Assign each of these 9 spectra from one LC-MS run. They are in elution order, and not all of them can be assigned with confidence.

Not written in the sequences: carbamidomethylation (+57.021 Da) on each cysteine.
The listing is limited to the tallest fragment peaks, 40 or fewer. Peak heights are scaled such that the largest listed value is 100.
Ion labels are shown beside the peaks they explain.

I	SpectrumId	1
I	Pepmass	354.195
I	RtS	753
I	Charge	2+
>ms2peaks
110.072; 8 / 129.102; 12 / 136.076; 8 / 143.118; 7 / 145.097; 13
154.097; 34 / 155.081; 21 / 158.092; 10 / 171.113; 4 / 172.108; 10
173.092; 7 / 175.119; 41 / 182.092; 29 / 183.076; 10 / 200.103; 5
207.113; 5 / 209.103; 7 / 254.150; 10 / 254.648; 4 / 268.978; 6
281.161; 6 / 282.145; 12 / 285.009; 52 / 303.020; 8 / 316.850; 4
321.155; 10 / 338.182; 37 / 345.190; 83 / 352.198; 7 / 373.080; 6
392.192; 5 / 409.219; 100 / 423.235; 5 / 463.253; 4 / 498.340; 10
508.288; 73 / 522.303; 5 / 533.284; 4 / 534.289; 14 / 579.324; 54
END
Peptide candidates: none found

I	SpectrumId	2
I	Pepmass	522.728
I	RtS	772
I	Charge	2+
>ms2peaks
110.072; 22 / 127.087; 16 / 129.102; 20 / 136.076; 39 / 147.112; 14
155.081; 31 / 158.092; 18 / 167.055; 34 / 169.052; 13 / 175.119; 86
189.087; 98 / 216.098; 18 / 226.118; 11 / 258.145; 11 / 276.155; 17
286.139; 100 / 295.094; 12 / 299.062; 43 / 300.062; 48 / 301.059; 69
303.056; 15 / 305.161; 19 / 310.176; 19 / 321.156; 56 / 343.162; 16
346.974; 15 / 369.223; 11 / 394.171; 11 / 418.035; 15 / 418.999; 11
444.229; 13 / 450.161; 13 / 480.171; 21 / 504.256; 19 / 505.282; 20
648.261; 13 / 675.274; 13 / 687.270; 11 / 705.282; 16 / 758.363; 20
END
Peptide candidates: unassigned

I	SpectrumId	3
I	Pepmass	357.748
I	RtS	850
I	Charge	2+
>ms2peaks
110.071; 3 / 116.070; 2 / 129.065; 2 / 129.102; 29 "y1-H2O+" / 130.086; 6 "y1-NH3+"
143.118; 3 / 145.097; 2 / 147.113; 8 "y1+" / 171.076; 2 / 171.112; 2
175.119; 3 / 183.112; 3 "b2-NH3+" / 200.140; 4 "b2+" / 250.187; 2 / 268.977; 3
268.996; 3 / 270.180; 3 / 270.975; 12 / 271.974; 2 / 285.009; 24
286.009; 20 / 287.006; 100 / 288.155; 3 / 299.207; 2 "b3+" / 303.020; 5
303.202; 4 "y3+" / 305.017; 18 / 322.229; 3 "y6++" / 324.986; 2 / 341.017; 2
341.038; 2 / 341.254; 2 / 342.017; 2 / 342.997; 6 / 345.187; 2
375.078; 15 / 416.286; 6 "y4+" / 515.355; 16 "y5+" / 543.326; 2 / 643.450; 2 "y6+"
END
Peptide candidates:
- AKVLGVK | 90%
Protein: 60s ribosomal protein l32 (A0A0F7SUB6)
Organism: Phaffia rhodozyma

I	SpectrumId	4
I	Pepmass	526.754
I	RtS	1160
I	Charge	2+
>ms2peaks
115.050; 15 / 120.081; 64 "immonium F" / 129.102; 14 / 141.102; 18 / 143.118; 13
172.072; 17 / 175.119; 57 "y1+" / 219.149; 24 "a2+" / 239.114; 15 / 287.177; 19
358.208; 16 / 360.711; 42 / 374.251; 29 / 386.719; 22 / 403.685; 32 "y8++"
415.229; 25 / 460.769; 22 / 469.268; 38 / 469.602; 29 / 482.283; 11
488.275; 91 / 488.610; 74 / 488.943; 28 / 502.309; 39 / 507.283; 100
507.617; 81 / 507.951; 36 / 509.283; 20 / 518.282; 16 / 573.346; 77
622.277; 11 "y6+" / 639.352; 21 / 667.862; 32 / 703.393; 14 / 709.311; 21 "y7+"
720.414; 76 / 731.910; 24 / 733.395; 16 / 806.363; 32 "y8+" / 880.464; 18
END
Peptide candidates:
- FVPSSDTGSR | 85%
Protein: FOG: RRM domain (A0A0F7STR0)
Organism: Phaffia rhodozyma

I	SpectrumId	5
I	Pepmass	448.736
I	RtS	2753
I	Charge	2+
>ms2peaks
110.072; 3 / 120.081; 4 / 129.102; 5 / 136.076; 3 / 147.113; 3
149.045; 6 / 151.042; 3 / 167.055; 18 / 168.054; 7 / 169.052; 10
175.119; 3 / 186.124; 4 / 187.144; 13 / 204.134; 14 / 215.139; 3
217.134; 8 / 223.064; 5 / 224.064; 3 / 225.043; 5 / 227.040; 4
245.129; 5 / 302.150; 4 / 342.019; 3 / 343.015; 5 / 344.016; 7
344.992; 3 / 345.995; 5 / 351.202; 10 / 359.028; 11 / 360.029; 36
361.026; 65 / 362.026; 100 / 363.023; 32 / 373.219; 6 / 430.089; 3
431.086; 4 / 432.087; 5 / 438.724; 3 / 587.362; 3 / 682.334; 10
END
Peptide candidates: no confident match

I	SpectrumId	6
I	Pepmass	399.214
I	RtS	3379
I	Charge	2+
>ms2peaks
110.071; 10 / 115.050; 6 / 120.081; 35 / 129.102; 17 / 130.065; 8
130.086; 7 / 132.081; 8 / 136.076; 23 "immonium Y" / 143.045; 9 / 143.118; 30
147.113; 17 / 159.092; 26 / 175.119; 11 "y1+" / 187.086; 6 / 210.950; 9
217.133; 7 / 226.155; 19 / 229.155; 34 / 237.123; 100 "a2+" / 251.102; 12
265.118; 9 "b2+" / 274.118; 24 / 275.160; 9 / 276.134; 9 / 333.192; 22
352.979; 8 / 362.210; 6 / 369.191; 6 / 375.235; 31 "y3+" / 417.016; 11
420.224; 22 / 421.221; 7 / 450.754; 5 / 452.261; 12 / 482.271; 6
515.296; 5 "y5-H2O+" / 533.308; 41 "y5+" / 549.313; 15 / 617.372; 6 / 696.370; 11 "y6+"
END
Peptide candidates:
- TYASLSR | 50%

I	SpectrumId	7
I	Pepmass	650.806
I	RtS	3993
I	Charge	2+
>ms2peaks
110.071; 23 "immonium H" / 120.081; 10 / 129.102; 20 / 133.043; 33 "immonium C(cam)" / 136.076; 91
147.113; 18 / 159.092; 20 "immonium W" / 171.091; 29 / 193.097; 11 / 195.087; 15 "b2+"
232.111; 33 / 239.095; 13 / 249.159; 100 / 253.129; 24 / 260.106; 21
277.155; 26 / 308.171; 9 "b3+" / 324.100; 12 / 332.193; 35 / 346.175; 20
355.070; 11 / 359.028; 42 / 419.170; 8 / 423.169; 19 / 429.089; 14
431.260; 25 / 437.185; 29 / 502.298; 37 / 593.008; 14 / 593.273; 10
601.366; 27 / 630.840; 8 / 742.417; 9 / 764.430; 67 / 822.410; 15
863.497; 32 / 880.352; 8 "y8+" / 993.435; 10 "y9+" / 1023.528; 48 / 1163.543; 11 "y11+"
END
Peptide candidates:
- HGILGCMGGGWR | 80%
Looks chimeric with: LYCVYVAVGQK (2+), giving y1+ 147.113, b2+ 277.155, y3+ 332.193, y4+ 431.260, b3+ 437.185, y5+ 502.298, y6+ 601.366, y7+ 764.430, y8+ 863.497, y9+ 1023.528

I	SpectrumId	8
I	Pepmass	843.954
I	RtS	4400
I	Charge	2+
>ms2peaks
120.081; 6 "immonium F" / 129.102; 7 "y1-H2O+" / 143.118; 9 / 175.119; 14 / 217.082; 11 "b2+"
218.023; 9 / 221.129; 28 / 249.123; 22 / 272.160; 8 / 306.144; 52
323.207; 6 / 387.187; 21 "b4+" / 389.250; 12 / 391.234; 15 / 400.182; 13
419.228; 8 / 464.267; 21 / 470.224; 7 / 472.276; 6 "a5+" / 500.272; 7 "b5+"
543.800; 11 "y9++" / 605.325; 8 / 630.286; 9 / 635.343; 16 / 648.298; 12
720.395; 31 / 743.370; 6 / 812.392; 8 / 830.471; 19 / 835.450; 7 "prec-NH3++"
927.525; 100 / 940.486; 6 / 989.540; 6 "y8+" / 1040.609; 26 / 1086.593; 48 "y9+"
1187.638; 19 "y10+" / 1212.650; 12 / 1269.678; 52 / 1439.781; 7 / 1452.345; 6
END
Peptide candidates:
- TDIGITPPFNQIDKK | 85%
Protein: Vacuolar transporter chaperone complex subunit 4 (A0A0F7SEC0)
Organism: Phaffia rhodozyma

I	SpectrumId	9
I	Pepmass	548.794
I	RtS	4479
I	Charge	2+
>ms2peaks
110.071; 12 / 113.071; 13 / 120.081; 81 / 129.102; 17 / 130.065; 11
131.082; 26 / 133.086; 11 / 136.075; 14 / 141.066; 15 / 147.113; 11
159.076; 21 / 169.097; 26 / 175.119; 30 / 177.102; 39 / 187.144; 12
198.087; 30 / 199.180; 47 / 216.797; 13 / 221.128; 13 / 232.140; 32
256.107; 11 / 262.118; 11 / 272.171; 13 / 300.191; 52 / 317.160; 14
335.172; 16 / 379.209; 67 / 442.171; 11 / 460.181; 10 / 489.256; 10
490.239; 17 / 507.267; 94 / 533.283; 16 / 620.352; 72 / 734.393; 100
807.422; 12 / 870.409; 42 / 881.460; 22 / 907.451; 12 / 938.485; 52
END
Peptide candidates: no confident match
Some peaks fit a peptide that may have been co-isolated: GTGFNLQFGR (2+), giving b2+ 159.076, y1+ 175.119, y2+ 232.140, y3+ 379.209, y4+ 507.267, y5+ 620.352, y6+ 734.393, y7+ 881.460, y8+ 938.485

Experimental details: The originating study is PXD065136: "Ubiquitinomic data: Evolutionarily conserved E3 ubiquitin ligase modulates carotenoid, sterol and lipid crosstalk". The analysed material came from Phaffia rhodozyma. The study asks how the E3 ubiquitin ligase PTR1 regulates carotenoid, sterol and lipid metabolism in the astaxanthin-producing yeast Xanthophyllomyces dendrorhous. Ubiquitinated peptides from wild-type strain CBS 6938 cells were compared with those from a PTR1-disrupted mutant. Recorded for this sample: strain: CBS 6938; genotype: wild type; material: cells; time: 12 h culture; extract: K-ε-GG ubiquitin remnant peptide enrichment. The proteins were cleaved with trypsin. MS/MS on Q Exactive HF-X, fragmentation by HCD.